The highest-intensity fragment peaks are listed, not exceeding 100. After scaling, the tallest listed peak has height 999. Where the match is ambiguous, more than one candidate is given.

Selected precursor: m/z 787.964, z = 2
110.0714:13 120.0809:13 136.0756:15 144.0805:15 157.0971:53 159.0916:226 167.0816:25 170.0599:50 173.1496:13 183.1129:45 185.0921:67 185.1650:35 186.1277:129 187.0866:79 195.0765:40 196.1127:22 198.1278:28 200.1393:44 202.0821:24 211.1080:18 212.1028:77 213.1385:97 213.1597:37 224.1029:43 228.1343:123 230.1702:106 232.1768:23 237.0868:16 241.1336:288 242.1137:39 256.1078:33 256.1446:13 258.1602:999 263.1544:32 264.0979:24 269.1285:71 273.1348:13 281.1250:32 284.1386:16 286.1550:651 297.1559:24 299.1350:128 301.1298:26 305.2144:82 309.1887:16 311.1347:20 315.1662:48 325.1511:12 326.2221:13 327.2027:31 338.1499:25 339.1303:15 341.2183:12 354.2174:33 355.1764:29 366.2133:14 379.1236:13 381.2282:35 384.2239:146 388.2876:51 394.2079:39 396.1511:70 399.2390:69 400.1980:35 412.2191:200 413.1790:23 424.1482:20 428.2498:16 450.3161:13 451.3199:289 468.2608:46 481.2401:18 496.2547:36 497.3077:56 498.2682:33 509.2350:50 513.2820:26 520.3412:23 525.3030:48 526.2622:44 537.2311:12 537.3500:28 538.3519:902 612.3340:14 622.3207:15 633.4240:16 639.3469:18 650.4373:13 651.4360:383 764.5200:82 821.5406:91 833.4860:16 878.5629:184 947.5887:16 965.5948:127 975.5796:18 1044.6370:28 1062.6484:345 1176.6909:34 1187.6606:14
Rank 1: WVINPSGGLISK[+304.2071] (confidence 0.99)
Modified residues: a TMTpro tag on K12 | Chemical formula: C67[13C]7H120N16[15N]2O19 | Matched intensity: 72% | Bonds covered: 10 of 11 | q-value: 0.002 | Source protein: Sterol carrier protein 2 (SCP2, P22307) | Position in protein: 342-353 | Species: Homo sapiens | Neutral mass: 1573.913 Da
Assigned peaks: {"y(1)": 451.3199, "y(2)": 538.3519, "y(3)": 651.4360, "y(4)": 764.5200, "y(5)": 821.5406, "y(6)": 878.5629, "y(7)": 965.5948, "y(8)": 1062.6484, "y(9)": 1176.6909, "b(2)": 286.1550, "b(3)": 399.2390, "b(4)": 513.2820, "y(2)-H2O": 520.3412, "y(3)-H2O": 633.4240, "y(7)-H2O": 947.5887, "y(8)-H2O": 1044.6370, "b(3)-H2O": 381.2282, "b(4)-NH3": 496.2547, "a(2)": 258.1602, "internal PS-CO": 157.0971, "internal PS-H2O": 167.0816, "internal PS": 185.0921, "internal VI-CO": 185.1650, "internal IN-CO": 200.1393, "internal SGG": 202.0821, "internal NP": 212.1028, "internal VI": 213.1597, "internal PSG-H2O": 224.1029, "internal IN": 228.1343, "internal PSG": 242.1137, "internal NPS-H2O": 281.1250, "internal NPS": 299.1350, "internal SGGL": 315.1662, "internal VIN": 327.2027, "internal GGLI": 341.2183, "internal INPS": 412.2191, "internal PSGGLI": 525.3030, "imm W": 159.0916, "cleaved tag": 305.2144}

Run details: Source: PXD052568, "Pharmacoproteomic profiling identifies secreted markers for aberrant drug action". The biological source of the sample is Homo sapiens. The study profiled the effects of 46 drugs and 8 tool compounds with different levels of liver-injury concern on the secretome of HepaRG hepatocyte-like cells, using TMT-based proteomics. Intracellular thermal proteome profiling was used to link dysregulated mechanisms to extracellular markers. Sample details: strain: HepaRG. Protease used: trypsin.